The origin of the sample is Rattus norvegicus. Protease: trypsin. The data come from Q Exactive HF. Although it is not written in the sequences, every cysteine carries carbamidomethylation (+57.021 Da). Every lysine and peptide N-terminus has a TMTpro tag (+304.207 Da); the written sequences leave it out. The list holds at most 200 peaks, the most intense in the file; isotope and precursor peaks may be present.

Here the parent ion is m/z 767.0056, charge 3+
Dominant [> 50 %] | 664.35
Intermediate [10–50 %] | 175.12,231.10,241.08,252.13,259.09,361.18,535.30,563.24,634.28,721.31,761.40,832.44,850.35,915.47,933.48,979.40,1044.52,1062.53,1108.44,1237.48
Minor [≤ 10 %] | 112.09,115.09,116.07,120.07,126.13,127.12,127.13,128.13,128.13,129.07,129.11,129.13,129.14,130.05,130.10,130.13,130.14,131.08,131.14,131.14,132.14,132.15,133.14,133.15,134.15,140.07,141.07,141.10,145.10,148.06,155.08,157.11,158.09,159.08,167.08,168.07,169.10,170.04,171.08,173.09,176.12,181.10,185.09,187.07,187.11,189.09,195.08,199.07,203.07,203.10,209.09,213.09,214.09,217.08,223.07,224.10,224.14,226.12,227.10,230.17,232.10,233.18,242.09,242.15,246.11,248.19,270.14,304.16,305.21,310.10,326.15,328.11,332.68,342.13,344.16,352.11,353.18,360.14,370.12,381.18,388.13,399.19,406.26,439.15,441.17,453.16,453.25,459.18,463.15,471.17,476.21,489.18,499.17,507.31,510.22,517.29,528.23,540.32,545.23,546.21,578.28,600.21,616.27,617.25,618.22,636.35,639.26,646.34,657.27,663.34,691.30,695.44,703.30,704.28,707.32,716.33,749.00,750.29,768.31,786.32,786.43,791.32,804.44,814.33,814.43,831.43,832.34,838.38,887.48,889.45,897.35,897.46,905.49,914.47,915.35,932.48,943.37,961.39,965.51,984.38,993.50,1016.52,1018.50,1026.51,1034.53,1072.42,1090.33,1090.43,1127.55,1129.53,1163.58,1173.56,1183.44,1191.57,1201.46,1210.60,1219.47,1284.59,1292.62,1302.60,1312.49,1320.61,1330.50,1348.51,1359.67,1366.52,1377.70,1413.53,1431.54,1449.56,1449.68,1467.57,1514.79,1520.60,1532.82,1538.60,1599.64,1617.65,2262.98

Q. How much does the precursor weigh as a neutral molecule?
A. 2297.995 Da, calculated as (m/z − 1.00728) × 3.

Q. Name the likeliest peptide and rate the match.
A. TEEPATEEEEESASDGER
Reliability: high, 99%

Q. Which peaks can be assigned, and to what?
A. [(175.12, "y1"), (304.16, "y2"), (361.18, "y3"), (181.10, "y3^2"), (476.21, "y4"), (563.24, "y5"), (634.28, "y6"), (721.31, "y7"), (850.35, "y8"), (979.40, "y9"), (1108.44, "y10"), (1237.48, "y11"), (1366.52, "y12"), (1467.57, "y13"), (1538.60, "y14"), (406.26, "b1"), (535.30, "b2"), (664.35, "b3"), (761.40, "b4"), (832.44, "b5"), (933.48, "b6"), (1062.53, "b7"), (1191.57, "b8"), (1320.61, "b9"), (157.11, "y1-H2O"), (158.09, "y1-NH3"), (344.16, "y3-NH3"), (459.18, "y4-NH3"), (545.23, "y5-H2O"), (546.21, "y5-NH3"), (616.27, "y6-H2O"), (617.25, "y6-NH3"), (703.30, "y7-H2O"), (704.28, "y7-NH3"), (832.34, "y8-H2O"), (961.39, "y9-H2O"), (1090.43, "y10-H2O"), (1219.47, "y11-H2O"), (1348.51, "y12-H2O"), (1449.56, "y13-H2O"), (1520.60, "y14-H2O"), (1617.65, "y15-H2O"), (517.29, "b2-H2O"), (646.34, "b3-H2O"), (814.43, "b5-H2O"), (915.47, "b6-H2O"), (1044.52, "b7-H2O"), (1173.56, "b8-H2O"), (1302.60, "b9-H2O"), (507.31, "a2"), (636.35, "a3"), (804.44, "a5"), (905.49, "a6"), (1034.53, "a7"), (1163.58, "a8"), (1292.62, "a9"), (131.08, "int(SA-CO)"), (141.07, "int(SA-H2O)"), (141.10, "int(PA-CO)"), (145.10, "int(AT-CO)"), (155.08, "int(AT-H2O)"), (159.08, "int(SA)"), (169.10, "int(PA)"), (173.09, "int(AT)"), (187.07, "int(GE)"), (189.09, "int(ES-CO)"), (199.07, "int(ES-H2O)"), (203.07, "int(SD)"), (203.10, "int(TE-CO)"), (209.09, "int(EP-H2O)"), (213.09, "int(TE-H2O)"), (217.08, "int(ES)"), (227.10, "int(EP)"), (231.10, "int(TE)"), (241.08, "int(EE-H2O)"), (246.11, "int(SAS)"), (252.13, "int(PAT-H2O)"), (259.09, "int(EE)"), (270.14, "int(PAT)"), (342.13, "int(TEE-H2O)"), (360.14, "int(TEE)"), (370.12, "int(EEE-H2O)"), (388.13, "int(EEE)"), (399.19, "int(EPAT)"), (489.18, "int(TEEE)"), (528.23, "int(PATEE)"), (657.27, "int(PATEEE)"), (112.09, "imm R-NH3"), (129.11, "imm R"), (305.21, "whole tag"), (126.13, "reporter"), (127.12, "reporter"), (127.13, "reporter"), (128.13, "reporter"), (128.13, "reporter"), (129.13, "reporter"), (129.14, "reporter"), (130.13, "reporter"), (130.14, "reporter"), (131.14, "reporter"), (131.14, "reporter"), (132.14, "reporter"), (132.15, "reporter"), (133.14, "reporter"), (133.15, "reporter"), (134.15, "reporter"), (176.12, "y1 isotope"), (214.09, "int(TE-H2O) isotope"), (232.10, "int(TE) isotope"), (242.09, "int(EE-H2O) isotope")]

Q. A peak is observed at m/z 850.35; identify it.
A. The peak at m/z 850.35 is assigned to y8, which represents the last 8 residues (ESASDGER), charge 1+.

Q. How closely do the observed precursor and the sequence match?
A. The calculated m/z equals 767.0054; accordingly, the error equals +0.3 ppm.